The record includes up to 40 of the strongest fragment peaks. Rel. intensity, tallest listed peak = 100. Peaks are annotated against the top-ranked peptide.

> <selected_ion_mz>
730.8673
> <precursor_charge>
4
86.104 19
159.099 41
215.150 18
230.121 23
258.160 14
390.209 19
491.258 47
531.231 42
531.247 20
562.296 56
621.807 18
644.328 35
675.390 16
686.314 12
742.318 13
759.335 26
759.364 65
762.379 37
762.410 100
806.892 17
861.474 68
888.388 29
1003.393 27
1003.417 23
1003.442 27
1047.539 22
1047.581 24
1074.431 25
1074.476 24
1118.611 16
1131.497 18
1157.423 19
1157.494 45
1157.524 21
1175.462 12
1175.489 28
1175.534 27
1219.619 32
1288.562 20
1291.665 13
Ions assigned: 531.231 (b4) | 644.328 (b5) | 686.314 (b12-H2O++) | 742.318 (b6-NH3) | 759.335 (b6) | 762.410 (y8) | 806.892 (b14-H2O++) | 861.474 (y9) | 888.388 (b7) | 1003.417 (b8) | 1047.539 (y10) | 1074.431 (b9) | 1157.494 (b10-H2O) | 1175.489 (b10) | 1219.619 (y12) | 1288.562 (b11)
Sequence: RMQDLDEDATLTQLATAWVSLATGGEK
ID confidence: 90%
Formula: C124H202N34O45S; Monoisotopic mass: 2919.4284 Da; Error: +4.0 ppm; Intensity explained: 46%; Cleavages seen: 12 of 26; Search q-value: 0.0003; Protein's organism: Homo sapiens; Measured neutral mass: 2919.440 Da; Stretches of unproven order: R1-D4, T12-A15, T16-A17, S20-K27

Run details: The sample was sourced from Homo sapiens. The digest was prepared with trypsin. Measured on TripleTOF 5600.